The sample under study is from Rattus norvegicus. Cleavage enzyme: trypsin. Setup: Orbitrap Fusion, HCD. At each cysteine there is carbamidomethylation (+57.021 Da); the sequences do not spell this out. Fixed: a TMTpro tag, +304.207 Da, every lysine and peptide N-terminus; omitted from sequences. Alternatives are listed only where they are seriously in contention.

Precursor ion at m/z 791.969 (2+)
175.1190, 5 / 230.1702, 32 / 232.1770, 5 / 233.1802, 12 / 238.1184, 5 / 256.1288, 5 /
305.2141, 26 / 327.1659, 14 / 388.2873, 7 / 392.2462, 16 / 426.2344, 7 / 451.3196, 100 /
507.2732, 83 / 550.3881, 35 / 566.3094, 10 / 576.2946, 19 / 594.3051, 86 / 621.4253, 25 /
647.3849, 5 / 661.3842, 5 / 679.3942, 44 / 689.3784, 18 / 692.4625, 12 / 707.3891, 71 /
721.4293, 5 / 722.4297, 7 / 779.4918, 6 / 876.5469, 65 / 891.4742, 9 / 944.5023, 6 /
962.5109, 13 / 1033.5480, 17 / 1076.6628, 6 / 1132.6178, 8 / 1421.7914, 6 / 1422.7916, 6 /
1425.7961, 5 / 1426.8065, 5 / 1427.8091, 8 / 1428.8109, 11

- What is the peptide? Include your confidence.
  SDSLPSAAVK (99%)

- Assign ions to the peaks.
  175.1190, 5 [?] / 230.1702, 32 [?] / 232.1770, 5 [?] / 233.1802, 12 [?] / 238.1184, 5 [int(PSA-18)] / 256.1288, 5 [int(PSA)] /
305.2141, 26 [tag ion] / 327.1659, 14 [int(PSAA)] / 388.2873, 7 [?] / 392.2462, 16 [b1] / 426.2344, 7 [int(PSAAV)] / 451.3196, 100 [y1] /
507.2732, 83 [b2] / 550.3881, 35 [y2] / 566.3094, 10 [a3] / 576.2946, 19 [b3-18] / 594.3051, 86 [b3] / 621.4253, 25 [y3] /
647.3849, 5 [?] / 661.3842, 5 [?] / 679.3942, 44 [a4] / 689.3784, 18 [b4-18] / 692.4625, 12 [y4] / 707.3891, 71 [b4] /
721.4293, 5 [?] / 722.4297, 7 [?] / 779.4918, 6 [y5] / 876.5469, 65 [y6] / 891.4742, 9 [b6] / 944.5023, 6 [b7-18] /
962.5109, 13 [b7] / 1033.5480, 17 [b8] / 1076.6628, 6 [y8] / 1132.6178, 8 [b9] / 1421.7914, 6 [?] / 1422.7916, 6 [?] /
1425.7961, 5 [?] / 1426.8065, 5 [?] / 1427.8091, 8 [?] / 1428.8109, 11 [?]

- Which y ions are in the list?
  y1, y2, y3, y4, y5, y6 and y8.

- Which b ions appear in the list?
  b1, b2, b3, b4, b6, b7, b8 and b9.

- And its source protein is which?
  Reticulon-3 (Rtn3, Q6RJR6), residues 462 to 471.

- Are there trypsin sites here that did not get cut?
  Count: 0.